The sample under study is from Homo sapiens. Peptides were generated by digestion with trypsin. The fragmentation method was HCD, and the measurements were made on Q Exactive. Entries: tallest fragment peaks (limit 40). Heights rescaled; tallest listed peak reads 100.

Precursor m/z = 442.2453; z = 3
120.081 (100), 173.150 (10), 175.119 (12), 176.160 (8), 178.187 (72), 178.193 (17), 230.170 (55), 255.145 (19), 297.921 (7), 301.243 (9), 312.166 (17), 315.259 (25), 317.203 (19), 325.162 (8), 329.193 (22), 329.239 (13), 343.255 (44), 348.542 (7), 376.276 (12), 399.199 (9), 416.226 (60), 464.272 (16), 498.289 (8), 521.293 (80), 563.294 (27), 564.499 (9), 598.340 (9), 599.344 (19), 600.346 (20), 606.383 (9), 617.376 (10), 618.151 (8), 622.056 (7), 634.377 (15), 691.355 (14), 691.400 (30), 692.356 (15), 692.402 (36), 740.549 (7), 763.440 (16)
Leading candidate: [TMT6plex]-SFGLGAFSGPR (0.99)
Modifications: a TMT 6/10/11-plex tag on the N-terminus | Mass error: +0.2 ppm | Share of listed intensity explained: 56% | Cleavages seen: 9 of 10 | Protein match: Amine oxidase [copper-containing] 3 (AOC3, Q16853) | Organism: Homo sapiens | Precursor neutral mass: 1323.714 Da | Termini: one end was not made by the enzyme
Interpreted peaks: [(120.081, "imm F"), (175.119, "y1"), (230.170, "intact tag"), (255.145, "y2-NH3"), (312.166, "y3-NH3"), (317.203, "b1"), (329.193, "y3"), (399.199, "y4-NH3"), (416.226, "y4"), (464.272, "b2"), (521.293, "b3"), (563.294, "y5"), (606.383, "a4"), (634.377, "b4"), (691.355, "y7"), (691.400, "b5")]